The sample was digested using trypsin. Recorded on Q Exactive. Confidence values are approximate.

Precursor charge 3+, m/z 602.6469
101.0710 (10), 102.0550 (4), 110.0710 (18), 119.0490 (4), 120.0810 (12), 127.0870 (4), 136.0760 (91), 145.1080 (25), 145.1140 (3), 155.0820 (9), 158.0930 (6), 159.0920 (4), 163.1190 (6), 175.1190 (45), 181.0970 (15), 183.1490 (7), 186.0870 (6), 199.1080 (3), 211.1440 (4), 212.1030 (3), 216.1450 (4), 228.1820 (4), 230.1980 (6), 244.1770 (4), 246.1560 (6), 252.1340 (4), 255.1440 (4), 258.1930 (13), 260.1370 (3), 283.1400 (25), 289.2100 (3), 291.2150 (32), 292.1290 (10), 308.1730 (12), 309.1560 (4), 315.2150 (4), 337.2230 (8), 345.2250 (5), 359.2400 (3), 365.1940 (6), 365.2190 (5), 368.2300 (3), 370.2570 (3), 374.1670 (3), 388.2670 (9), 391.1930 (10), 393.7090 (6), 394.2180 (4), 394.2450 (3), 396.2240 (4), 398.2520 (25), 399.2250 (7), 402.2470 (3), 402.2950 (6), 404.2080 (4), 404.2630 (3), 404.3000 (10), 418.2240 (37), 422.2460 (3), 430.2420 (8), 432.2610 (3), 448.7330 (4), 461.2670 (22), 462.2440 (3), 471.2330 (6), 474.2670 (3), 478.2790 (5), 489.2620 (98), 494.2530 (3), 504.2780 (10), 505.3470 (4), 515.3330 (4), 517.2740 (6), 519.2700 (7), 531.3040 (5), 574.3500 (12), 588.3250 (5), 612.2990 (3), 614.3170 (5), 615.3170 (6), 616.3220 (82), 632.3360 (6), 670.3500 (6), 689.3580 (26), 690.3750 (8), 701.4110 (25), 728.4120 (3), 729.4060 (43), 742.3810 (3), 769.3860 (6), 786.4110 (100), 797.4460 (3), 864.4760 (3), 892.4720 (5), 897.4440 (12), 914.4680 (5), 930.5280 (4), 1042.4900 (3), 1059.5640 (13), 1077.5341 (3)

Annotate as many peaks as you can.
  101.0710 imm(Q)
  127.0870 int GP-CO
  136.0760 imm(Y)
  145.1080 tag ion
  155.0820 int GP
  158.0930 y1-NH3
  175.1190 y1
  186.0870 int GQ
  252.1340 int GPP
  283.1400 int QPG
  292.1290 int YQ
  308.1730 b1
  309.1560 int GPPG
  365.1940 b2
  365.2190 int PPGI
  374.1670 y3-NH3
  391.1930 y3
  393.7090 y7²⁺
  396.2240 int PGQI
  448.7330 y8-H2O²⁺
  462.2440 b3
  504.2780 y4
  588.3250 a5
  612.2990 int PGQITD
  616.3220 b5
  632.3360 y5
  689.3580 y6
  701.4110 a6
  729.4060 b6
  769.3860 y7-NH3
  786.4110 y7
  864.4760 a7
  892.4720 b7
  897.4440 y8-NH3
  914.4680 y8
  1077.5341 y9

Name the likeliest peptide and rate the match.
(+144.10)-YGPPGIYQPGQITDR
Est. probability: 99%

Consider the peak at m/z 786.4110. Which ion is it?
The peak at m/z 786.4110 belongs to y7, i.e. the last 7 residues (PGQITDR), charge 1+.

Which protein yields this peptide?
EF-hand domain-containing family member C2 (Efhc2, Q9D485), residues 287 to 301.

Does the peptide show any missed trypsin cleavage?
No, none.

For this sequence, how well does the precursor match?
The computed m/z is 602.6483; the error is therefore -2.3 ppm.